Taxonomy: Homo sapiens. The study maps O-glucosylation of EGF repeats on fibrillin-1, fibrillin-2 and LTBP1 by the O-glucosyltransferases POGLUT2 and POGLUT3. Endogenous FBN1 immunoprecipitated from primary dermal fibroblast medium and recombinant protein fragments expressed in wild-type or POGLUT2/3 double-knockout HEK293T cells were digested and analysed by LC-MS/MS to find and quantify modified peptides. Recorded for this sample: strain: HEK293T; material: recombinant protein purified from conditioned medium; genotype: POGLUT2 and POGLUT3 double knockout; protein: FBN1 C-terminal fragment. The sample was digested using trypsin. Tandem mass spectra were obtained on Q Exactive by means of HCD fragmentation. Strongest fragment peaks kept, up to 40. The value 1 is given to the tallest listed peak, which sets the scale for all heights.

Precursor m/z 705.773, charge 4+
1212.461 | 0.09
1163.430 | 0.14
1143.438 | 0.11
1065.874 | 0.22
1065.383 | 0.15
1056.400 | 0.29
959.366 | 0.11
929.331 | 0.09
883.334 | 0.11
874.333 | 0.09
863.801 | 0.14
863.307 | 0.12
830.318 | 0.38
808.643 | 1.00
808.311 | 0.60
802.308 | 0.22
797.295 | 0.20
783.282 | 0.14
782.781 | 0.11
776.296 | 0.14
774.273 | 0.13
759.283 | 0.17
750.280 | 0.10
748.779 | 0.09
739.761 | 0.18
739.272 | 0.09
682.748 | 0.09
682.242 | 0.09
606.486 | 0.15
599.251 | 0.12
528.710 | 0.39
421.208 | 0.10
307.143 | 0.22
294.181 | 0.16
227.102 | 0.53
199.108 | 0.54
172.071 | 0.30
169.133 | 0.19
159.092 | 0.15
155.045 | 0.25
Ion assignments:
ion	m/z
y2	307.143
y4	599.251
y5	759.283
y6	830.318
y7	959.366
y8	1056.400
y8^2	528.710
y9	1143.438
y14^2	863.307
y18^2	1065.383
y20^2	1163.430
b2	172.071
b2-NH3	155.045
int(PPV)	294.181
int(PEPP)	421.208
int(PEAC(cam)YE)	750.280
y14^2 M+1	863.801
Best hit: GNPEPPVSGEMDDNSLSPEAC(cam)YEC(cam)K with a calcium ion in place of two protons (+37.947 Da); the site is not settled
Reliability: uncertain
Precursor neutral mass: 2819.063 Da